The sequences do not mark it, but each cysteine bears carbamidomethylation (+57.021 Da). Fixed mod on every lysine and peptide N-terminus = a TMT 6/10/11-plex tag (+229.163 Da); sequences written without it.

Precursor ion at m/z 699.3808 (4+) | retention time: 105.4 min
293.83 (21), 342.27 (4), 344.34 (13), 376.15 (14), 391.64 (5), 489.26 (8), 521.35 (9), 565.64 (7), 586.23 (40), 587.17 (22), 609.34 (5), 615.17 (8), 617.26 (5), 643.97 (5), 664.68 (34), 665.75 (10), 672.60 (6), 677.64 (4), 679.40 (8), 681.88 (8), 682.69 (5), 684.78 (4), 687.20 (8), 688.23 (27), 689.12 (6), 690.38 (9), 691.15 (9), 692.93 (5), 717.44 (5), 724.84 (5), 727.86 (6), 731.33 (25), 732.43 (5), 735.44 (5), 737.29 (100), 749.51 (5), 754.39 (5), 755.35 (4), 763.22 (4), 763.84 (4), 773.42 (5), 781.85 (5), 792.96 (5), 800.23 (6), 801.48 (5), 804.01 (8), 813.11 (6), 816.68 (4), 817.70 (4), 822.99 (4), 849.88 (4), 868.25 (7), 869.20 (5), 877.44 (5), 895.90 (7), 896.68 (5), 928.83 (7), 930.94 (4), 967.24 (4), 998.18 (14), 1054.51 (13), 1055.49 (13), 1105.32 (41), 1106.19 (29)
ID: LCPTVQLEDICNHQGLTPLK (secure, 99%)
PTMs: only the fixed ones | Elemental formula: C116[13C]8H206N30[15N]2O36S2 | Error: +0.6 ppm | Bond coverage: 5 of 19 | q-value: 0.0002 | Protein match: Transient receptor potential cation channel subfamily V member 2 (Trpv2, Q9WTR1) | Location: 276-295 | Species: Mus musculus | Measured neutral mass: 2793.494 Da | Order not shown by the fragments: L1-L7, E8-L16
Assigned peaks: 376.15 y1, 489.26 y2, 586.23 y3, 293.83 y3^2, 687.20 y4, 344.34 y4^2, 877.44 y13^2, 521.35 b7^2, 1054.51 b16^2, 1105.32 b17^2, 804.01 y12-H2O^2, 998.18 y15^2 or b15^2

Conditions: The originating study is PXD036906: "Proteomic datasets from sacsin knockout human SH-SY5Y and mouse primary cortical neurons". The analysed material came from Mus musculus. The study asks how loss of sacsin, the protein mutated in the inherited cerebellar ataxia ARSACS, causes cellular deficits. Sacsin knockout and wild type human SH-SY5Y cells and mouse primary cortical neurons were profiled by proteome, phosphoproteome, kinome and surfaceome analyses. The single run here is a TMT-multiplexed primary neuron proteome search result that combines both genotypes. The proteins underwent trypsin digestion. Peptides were fragmented with CID. The fragment scans are low resolution (about ±0.5 m/z).